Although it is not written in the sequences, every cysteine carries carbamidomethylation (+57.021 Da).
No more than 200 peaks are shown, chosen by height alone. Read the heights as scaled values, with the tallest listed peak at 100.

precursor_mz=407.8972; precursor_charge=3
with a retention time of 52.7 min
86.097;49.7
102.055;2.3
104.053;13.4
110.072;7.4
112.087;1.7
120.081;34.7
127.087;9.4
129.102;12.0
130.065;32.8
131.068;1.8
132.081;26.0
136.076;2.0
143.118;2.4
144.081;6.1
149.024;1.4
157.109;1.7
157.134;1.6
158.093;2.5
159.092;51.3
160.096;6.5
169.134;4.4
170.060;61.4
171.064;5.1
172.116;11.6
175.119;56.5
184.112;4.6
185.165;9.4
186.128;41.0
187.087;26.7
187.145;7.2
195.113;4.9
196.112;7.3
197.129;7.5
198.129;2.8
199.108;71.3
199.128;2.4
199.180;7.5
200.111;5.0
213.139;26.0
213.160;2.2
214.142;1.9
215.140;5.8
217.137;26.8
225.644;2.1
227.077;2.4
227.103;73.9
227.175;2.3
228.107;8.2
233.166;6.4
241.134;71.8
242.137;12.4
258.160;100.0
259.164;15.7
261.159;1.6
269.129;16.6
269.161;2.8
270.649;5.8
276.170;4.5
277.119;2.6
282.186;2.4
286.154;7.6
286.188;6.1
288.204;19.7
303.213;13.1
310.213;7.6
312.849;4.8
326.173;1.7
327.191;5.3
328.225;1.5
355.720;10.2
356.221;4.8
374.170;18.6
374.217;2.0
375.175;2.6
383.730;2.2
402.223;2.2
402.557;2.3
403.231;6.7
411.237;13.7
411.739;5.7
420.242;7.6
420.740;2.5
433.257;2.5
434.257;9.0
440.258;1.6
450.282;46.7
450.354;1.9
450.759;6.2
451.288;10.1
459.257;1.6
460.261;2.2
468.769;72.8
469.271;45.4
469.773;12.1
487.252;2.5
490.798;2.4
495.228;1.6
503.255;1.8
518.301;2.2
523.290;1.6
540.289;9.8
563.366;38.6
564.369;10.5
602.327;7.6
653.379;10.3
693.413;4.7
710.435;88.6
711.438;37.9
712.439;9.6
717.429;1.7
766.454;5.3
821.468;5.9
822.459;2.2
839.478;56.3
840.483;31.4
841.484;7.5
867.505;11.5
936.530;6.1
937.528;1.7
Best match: WVPEFLFKR
Probability correct: 99%
Modified residues: none | Calculated mass: 1220.6706 Da | Matched intensity: 65% | Protein match: Cytochrome c oxidase subunit 2 (cyoA, Q0RFI0) | Position in protein: 182-190 | Precursor neutral mass: 1220.670 Da | Peptide ends: one end was not made by the enzyme | Residues whose order the peaks leave open: none
Peak labels: a2 = 258.160, y5 = 710.435, int(PE) = 227.103, y7(2+) = 468.769, int(PE-CO) = 199.108, y1 = 175.119, y6 = 839.478, immonium W = 159.092, immonium L/I = 86.097, y3 = 450.282, y7(2+) isotope = 469.271, y4 = 563.366, y5 isotope = 711.438, immonium F = 120.081, y6 isotope = 840.483, int(PEF) = 374.170, a2 isotope = 259.164, y6-H2O(2+) = 411.237, y2 = 303.213, y7(2+) 2nd isotope = 469.773, y4 isotope = 564.369, y5(2+) = 355.720, y3 isotope = 451.288, y5 2nd isotope = 712.439, int(PE) isotope = 228.107, b2 = 286.154, y6(2+) = 420.242, int(VP) = 197.129, y6 2nd isotope = 841.484, immonium W isotope = 160.096, int(FL-CO) = 233.166, y7 = 936.530, y2-NH3 = 286.188, y6-H2O = 821.468, y6-H2O(2+) isotope = 411.739, int(PE-CO) isotope = 200.111, y7(3+) = 312.849, y5(2+) isotope = 356.221, y5-NH3 = 693.413, int(FK) = 276.170, int(VP-CO) = 169.134, int(EF) = 277.119, int(PEF) isotope = 375.175, y3-NH3 = 433.257, y6(2+) isotope = 420.740, int(PEFL) = 487.252, y1-NH3 = 158.093, y4(2+) = 282.186, prec-NH3(3+) isotope = 402.557, immonium E = 102.055, prec-NH3(3+) = 402.223, y8(2+) = 518.301, y3(2+) = 225.644, y1-H2O = 157.109, immonium R-NH3 = 112.087, int(VPE) = 326.173, y7 isotope = 937.528, int(FL) = 261.159

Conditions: The sample under study is from Frankia alni ACN14a. The sample: strain: ACN14a. The proteins were cleaved with trypsin. Instrument of acquisition: Q Exactive.